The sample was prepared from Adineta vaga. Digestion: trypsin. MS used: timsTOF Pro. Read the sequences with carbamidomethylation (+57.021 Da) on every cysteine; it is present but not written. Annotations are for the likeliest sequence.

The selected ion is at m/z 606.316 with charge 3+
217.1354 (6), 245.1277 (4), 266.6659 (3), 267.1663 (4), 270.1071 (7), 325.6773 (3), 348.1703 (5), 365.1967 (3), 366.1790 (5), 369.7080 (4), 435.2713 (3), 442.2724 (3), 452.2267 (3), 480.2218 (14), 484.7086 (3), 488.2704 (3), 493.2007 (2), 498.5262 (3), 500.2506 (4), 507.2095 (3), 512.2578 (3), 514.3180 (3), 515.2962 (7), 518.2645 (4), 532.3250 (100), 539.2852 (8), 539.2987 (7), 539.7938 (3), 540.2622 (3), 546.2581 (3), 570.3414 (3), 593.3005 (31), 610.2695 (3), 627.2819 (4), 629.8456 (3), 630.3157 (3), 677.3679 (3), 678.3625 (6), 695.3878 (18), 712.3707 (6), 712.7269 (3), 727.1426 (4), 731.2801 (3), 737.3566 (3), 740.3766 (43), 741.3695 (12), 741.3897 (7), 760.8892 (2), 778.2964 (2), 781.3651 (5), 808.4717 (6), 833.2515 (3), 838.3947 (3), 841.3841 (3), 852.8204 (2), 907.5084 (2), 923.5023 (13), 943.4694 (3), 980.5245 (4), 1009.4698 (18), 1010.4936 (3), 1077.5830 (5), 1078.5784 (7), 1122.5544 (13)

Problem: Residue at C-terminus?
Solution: Arginine, written R.

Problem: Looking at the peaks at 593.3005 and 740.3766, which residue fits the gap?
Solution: The step is 147.0761; phenylalanine (F) has residue mass 147.0684 and matches it.

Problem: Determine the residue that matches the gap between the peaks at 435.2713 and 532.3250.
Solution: The interval measures 97.0537 and matches proline (P), residue mass 97.0528.

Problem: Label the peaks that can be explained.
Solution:
435.2713  y3
532.3250  y4
266.6659  y4^2
695.3878  y5
808.4717  y6
923.5023  y7
980.5245  y8
1077.5830  y9
539.2852  y9^2
366.1790  b3
480.2218  b4
593.3005  b5
740.3766  b6
1009.4698  b9
1122.5544  b10
515.2962  y4-NH3
678.3625  y5-NH3
348.1703  b3-H2O
452.2267  a4
217.1354  internal-FP-CO
245.1277  internal-FP
270.1071  internal-PGD
512.2578  internal-HNIF
546.2581  internal-PGDLY

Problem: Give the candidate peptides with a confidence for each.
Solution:
1) DIHNIFPGDLYPFLR (0.99)

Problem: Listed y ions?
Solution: y3, y4, y5, y6, y7, y8 and y9.

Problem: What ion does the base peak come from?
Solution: The signal at m/z 532.3250 is annotated y4: the last 4 residues (PFLR), charge 1+.